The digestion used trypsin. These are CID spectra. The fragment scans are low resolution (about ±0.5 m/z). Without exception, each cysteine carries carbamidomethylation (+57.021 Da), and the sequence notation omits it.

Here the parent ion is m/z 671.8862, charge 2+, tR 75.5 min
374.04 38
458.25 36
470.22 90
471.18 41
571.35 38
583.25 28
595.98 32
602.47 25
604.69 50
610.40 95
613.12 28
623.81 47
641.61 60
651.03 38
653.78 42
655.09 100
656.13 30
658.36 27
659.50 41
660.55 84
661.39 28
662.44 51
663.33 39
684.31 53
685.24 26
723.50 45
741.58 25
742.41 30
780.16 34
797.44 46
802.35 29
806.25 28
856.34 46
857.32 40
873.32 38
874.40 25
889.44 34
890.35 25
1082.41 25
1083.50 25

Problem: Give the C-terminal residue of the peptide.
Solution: Lysine, K.

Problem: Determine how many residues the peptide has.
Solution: Number of residues: 12.

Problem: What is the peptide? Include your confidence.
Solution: MELIDSALPLLK (confident)

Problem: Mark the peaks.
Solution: y4+ at 470.22, prec-H2O++ at 662.44, y8+ at 856.34, b8+ at 873.32, b3+ at 374.04, y5+ at 583.25, y10+ at 1082.41, y7+ at 741.58, b8+ 13C at 874.40, b5+ at 602.47

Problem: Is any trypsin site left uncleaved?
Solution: Zero missed sites.

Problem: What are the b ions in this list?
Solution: b3, b5 and b8.

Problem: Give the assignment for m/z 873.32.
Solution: The signal at m/z 873.32 corresponds to b8+, namely the first 8 residues (MELIDSAL), charge 1+.

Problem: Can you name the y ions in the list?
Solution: y4, y5, y7, y8 and y10.